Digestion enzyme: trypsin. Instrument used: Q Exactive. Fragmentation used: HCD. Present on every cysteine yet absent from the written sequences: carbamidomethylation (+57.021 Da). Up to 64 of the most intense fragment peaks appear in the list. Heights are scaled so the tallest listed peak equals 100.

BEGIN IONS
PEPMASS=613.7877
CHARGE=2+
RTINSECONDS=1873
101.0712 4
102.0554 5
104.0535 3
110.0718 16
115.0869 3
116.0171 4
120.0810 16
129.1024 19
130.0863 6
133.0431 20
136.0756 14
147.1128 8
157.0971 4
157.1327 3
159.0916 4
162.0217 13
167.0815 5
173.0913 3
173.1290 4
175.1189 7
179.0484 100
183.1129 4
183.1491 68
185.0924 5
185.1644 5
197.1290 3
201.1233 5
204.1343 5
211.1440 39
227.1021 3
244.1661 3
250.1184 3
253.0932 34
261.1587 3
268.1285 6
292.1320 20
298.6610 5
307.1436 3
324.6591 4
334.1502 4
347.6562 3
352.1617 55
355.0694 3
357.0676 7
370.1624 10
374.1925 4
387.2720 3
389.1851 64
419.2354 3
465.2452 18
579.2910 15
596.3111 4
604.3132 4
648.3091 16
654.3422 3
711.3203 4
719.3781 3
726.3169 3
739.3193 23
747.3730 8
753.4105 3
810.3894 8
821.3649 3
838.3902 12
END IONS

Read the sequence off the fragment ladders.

With m/z 613.7877 and charge 2+, the precursor has a neutral mass of 1225.561 Da.

Take water plus a proton (19.018) as the start and read the y series from the C-terminus:
y1 179.0484: +160.0306 = C(+57.02)
y2 292.1320: +113.0836 = L/I
y3 389.1851: +97.0531 = P
Intact peptide (MH+) less the final y ion: 837.38 = a gap that this step does not resolve

The b series is read from the N-terminus and starts from a proton (1.007):
b2 253.0932: +252.0859 = a gap, perhaps D + H
b3 352.1617: +99.0685 = V
b4 465.2452: +113.0835 = L/I
b5 579.2910: +114.0458 = N
b6 739.3193: +160.0283 = C(+57.02)
b7 838.3902: +99.0709 = V
Last b -> MH+ - H2O (whole peptide): 370.17 = a gap that this step does not resolve

Result: <252.0859>VLNCVPLC, incomplete where a mass is shown. L = Leu or Ile.

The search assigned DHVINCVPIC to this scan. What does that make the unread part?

252.0859 Da is DH, whose residues add up to 252.086.
Whole peptide: calculated 1225.558 Da, measured 1225.561.

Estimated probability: 0.99
Peaks accounted for: 110.07 (imm H), 133.04 (imm C(cam)), 179.05 (y1), 183.15 (internal PI-CO), 197.13 (internal VP), 211.14 (internal PI), 253.09 (b2), 292.13 (y2), 334.15 (b3-H2O), 352.16 (b3), 370.16 (b6++), 389.19 (y3), 465.25 (b4), 579.29 (b5), 711.32 (a6), 739.32 (b6), 810.39 (a7), 821.36 (b7-NH3), 838.39 (b7)